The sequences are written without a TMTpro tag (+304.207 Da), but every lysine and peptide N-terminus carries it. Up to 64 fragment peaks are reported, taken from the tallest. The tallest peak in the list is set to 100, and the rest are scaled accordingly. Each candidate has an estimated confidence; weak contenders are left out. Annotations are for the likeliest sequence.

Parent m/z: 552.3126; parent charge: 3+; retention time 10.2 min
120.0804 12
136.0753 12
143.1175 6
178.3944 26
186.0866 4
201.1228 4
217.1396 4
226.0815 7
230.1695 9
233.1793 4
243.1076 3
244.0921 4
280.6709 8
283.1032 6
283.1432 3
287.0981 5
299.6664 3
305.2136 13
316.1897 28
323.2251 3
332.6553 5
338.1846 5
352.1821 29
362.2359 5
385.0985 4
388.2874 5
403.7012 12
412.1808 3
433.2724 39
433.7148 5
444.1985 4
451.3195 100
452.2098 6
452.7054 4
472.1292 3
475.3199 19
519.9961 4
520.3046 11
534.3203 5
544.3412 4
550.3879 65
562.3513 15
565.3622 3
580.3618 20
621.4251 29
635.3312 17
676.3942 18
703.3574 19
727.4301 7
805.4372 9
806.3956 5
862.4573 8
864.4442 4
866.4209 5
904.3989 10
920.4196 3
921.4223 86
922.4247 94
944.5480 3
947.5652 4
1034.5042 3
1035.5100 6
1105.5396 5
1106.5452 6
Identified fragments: y1 (451.32); b6 13C (922.42); b6 (921.42); y2 (550.39); b1 (433.27); y3 (621.43); b3 (635.33); intact tag (305.21); b2 (520.30); b6-17 (904.40); b8 13C (1106.55); b5 (806.40); int(DNG) (287.10); b8 (1105.54); b7 (1034.50)
Proposed peptides:
#1 QSDNGDLAVK | confident
Elemental formula: C58[13C]14H121N15[15N]4O24 | Theoretical neutral mass: 1653.9183 Da | Cleavages seen: 8 of 9 | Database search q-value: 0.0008 | Taxon: Saccharomyces cerevisiae | Neutral mass: 1653.916 Da

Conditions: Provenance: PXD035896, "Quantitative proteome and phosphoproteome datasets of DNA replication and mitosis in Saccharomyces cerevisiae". The sample under study is from Saccharomyces cerevisiae. The study profiles proteome and phosphoproteome changes during S-phase progression and mitotic arrest in budding yeast. Triplicate cultures were synchronized in G1 with alpha factor and released into fresh medium (harvested at 30 and 40 min, early and late S-phase) or into nocodazole (harvested at 90 min, mitotic arrest). Samples were multiplexed with TMT isobaric tags. Sample details: strain: W303; material: cells; genotype: wild type; medium: YEPD (yeast extract, peptone, glucose); method: TMT isobaric labelling. Proteolysis: trypsin. The fragmentation method was HCD.